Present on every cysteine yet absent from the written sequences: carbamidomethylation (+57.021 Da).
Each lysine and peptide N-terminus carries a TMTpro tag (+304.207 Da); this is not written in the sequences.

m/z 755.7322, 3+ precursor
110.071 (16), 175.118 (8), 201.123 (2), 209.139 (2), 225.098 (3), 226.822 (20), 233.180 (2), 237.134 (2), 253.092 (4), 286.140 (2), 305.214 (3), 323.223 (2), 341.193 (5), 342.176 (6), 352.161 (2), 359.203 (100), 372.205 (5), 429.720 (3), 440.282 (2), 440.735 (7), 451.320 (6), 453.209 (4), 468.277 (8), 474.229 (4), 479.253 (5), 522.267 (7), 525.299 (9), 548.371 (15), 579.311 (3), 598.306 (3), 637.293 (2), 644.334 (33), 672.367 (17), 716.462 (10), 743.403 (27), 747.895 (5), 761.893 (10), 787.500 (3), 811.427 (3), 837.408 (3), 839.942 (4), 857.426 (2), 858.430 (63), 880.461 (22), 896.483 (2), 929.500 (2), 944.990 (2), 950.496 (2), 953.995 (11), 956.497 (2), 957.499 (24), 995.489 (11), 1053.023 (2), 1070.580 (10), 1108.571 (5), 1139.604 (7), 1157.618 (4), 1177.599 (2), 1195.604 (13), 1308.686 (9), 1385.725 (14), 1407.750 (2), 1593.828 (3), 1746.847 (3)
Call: YGFADVLSLDHVGLDPSR (almost certain)
Calculated mass: 2264.1762 Da
Share of listed intensity explained: 83%
Bonds covered: 16 of 17
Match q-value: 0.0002
Neutral mass: 2264.175 Da
Residues whose order the peaks leave open: P16-S17
Explained peaks: 110.07: immonium H | 175.12: y1 | 201.12: int LS | 209.14: int HV-CO | 225.10: int DH-CO | 237.13: int HV | 253.09: int DH | 286.14: int ADV | 305.21: cleaved tag | 341.19: y3-H2O | 342.18: y3-NH3 | 352.16: int DHV | 359.20: y3 | 372.21: y7²⁺ | 440.28: a1 | 440.74: y8²⁺ | 453.21: int SLDH | 468.28: b1 | 474.23: y4 | 525.30: b2 | 598.31: y11²⁺ | 644.33: y6 | 672.37: b3 | 743.40: b4 | 761.89: b11²⁺ | 811.43: b12²⁺ | 839.94: b13²⁺ | 858.43: b5 | 880.46: y8 | 896.48: b14²⁺ | 929.50: a6 | 944.99: b15-H2O²⁺ | 954.00: b15²⁺ | 957.50: b6 | 995.49: y9 | 1070.58: b7 | 1108.57: y10 | 1139.60: b8-H2O | 1157.62: b8 | 1177.60: y11-H2O | 1195.60: y11 | 1308.69: y12 | 1385.73: b10 | 1407.75: y13 | 1593.83: y15

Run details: The enzyme used for digestion was trypsin. Source instrument: Orbitrap Fusion Lumos.